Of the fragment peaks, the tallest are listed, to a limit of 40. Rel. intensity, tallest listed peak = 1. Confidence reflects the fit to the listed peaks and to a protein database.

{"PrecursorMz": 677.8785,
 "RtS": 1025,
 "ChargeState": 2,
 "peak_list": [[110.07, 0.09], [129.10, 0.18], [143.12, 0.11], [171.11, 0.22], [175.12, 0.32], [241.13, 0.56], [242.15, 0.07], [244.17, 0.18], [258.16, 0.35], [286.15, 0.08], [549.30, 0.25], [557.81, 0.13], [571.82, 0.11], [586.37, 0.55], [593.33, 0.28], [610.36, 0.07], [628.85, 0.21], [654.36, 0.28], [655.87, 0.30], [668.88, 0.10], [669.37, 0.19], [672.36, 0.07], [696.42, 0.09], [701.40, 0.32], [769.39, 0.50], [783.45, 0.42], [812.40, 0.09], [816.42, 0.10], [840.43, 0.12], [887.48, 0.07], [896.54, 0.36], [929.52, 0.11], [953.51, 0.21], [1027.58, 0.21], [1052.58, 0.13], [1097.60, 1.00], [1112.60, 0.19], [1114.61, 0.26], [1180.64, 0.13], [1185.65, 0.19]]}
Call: TRPAIDDAIVQR
How sure: 99%
Formula: C57H99N19O19
Theoretical neutral mass: 1353.7365 Da
Error: +4.4 ppm
Intensity explained: 56%
Cleavages seen: 8 of 11
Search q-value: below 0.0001
Precursor neutral mass: 1353.742 Da
Residues the ladder does not order: T1-R2, P3-A4, I5-D6
Labelled peaks: {"175.12": "y1", "241.13": "b2-NH3", "258.16": "b2", "286.15": "y2-NH3", "549.30": "y10(2+)", "586.37": "y5", "654.36": "b6", "668.88": "precursor-H2O(2+)", "669.37": "precursor-NH3(2+)", "701.40": "y6", "769.39": "b7", "840.43": "b8", "929.52": "y8", "953.51": "b9", "1052.58": "b10", "1097.60": "y10", "1180.64": "b11"}

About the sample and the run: The study's record names Nitratidesulfovibrio vulgaris str. Hildenborough and Methanococcus maripaludis S2. Sample conditions: material: whole cells; medium: CCMA medium, anaerobic, 37 °C; time: stationary phase. Proteins were digested with trypsin. Which instrument and fragmentation? Orbitrap Exploris 480 and HCD.